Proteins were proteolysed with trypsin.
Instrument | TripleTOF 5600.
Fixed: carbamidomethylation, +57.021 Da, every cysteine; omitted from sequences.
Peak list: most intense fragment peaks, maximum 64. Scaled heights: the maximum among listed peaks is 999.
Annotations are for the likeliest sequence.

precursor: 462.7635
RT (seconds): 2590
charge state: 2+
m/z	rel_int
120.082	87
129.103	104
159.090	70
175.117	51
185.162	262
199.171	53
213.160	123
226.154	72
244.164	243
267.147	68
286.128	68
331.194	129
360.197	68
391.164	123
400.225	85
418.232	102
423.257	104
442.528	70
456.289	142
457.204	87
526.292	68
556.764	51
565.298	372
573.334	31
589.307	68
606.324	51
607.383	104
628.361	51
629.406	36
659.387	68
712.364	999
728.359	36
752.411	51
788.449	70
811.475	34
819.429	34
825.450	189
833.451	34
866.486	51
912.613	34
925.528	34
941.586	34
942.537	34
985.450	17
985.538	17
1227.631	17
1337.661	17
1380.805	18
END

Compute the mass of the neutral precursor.
Applying (m/z − 1.00728) × 2 yields 923.512 Da.

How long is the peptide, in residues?
Number of residues: 8.

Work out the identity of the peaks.
mz,ion
244.164,y2 +PK
331.194,y3 +S
418.232,y4 +S
565.298,y5 +F
712.364,y6 +F
825.450,y7 +L
213.160,b2 +VL
129.103,y1-H2O
226.154,y2-H2O
400.225,y4-H2O
185.162,a2
120.082,Imm-F

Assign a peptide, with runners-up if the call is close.
VLFFSSPK 0.99

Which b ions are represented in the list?
b2.

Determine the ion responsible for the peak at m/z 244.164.
The ion observed at m/z 244.164 is y2. It represents the last 2 residues (PK), charge 1+.